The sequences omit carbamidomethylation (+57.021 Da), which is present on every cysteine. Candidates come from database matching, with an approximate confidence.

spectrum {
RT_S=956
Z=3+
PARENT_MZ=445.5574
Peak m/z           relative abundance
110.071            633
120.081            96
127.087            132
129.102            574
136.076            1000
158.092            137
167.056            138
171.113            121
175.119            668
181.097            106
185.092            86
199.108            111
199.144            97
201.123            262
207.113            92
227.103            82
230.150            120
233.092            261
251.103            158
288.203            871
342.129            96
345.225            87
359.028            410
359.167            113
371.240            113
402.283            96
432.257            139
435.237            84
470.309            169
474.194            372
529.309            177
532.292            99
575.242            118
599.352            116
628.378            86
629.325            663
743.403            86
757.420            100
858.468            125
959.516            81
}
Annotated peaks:
m/z 136.08: imm(Y)
m/z 158.09: y1-NH3
m/z 171.11: int. PT-CO
m/z 175.12: y1
m/z 181.10: int. PT-H2O
m/z 199.11: int. PT
m/z 227.10: int. PE
m/z 230.15: int. TK
m/z 251.10: a2
m/z 288.20: y2
m/z 342.13: int. PED
m/z 629.33: y5
m/z 757.42: y6
m/z 858.47: y7
m/z 959.52: y8
First choice: YDPTTKPEDIR
Conf.: 99%
Mods: none
Calculated mass: 1333.6514 Da
Precursor error: -0.8 ppm
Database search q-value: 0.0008
Protein match: Glutathione peroxidase (O3P69_016323, A0AAW0TE57)
Position in protein: 116-126
Species: Scylla paramamosain
Measured neutral mass: 1333.650 Da

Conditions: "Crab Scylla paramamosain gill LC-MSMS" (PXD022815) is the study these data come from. Organism: Scylla paramamosain. Digestion protease: trypsin. The fragmentation method was HCD, and the measurements were made on Orbitrap Fusion Lumos.